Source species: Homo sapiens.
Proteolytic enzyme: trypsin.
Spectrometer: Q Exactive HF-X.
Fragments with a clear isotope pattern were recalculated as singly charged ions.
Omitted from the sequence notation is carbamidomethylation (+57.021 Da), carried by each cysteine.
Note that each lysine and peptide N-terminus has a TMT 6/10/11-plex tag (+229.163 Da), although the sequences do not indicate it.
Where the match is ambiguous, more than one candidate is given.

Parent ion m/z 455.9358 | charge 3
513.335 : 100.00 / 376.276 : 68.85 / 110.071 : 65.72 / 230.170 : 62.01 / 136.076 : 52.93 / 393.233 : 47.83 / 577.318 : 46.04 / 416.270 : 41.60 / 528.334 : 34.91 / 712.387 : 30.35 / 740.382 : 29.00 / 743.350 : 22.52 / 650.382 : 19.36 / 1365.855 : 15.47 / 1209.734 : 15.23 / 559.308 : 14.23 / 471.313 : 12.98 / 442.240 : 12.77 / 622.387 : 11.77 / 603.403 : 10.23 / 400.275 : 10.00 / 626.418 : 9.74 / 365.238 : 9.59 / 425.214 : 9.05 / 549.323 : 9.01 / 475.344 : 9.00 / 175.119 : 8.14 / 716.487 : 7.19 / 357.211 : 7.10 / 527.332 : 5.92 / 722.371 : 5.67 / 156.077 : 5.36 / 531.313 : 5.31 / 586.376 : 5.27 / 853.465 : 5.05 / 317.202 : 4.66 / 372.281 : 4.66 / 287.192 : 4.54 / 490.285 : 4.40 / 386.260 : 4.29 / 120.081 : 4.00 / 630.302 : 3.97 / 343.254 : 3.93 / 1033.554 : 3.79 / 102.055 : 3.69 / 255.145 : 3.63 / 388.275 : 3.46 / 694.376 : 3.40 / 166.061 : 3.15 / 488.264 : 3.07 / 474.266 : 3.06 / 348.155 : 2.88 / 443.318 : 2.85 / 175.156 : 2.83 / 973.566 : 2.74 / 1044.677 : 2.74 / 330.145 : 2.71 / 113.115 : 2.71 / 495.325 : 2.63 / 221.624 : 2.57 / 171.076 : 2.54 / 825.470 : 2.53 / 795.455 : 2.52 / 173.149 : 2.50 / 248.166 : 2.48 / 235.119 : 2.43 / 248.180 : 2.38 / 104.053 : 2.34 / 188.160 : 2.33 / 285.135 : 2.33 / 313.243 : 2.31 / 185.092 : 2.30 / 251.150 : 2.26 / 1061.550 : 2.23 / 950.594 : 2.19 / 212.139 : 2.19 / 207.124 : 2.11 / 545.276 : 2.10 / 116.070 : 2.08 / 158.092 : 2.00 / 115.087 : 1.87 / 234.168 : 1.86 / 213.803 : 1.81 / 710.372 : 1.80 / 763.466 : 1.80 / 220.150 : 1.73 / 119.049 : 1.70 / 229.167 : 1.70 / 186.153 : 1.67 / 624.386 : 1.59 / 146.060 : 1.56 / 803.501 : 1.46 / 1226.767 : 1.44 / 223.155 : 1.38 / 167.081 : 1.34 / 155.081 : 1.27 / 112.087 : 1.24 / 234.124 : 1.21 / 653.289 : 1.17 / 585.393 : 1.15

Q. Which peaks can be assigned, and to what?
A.
- 110.071: imm H
- 136.076: imm Y
- 167.081: internal-PS-H2O
- 185.092: internal-PS
- 223.155: internal-IH-CO
- 230.170: whole tag
- 251.150: internal-IH
- 330.145: internal-PSY-H2O
- 348.155: internal-PSY
- 365.238: a1
- 376.276: y1
- 393.233: b1
- 490.285: b2
- 495.325: y2-H2O
- 513.335: y2
- 549.323: a3
- 559.308: b3-H2O
- 577.318: b3
- 626.418: y3
- 712.387: a4
- 722.371: b4-H2O
- 740.382: b4
- 825.470: a5
- 853.465: b5
- 973.566: y6

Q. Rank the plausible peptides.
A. YPSYIHK (99%)

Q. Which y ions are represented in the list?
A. y1, y2, y3 and y6.

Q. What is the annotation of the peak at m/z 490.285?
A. mz=490.285; ion=b2; description=the first 2 residues (YP), charge 1+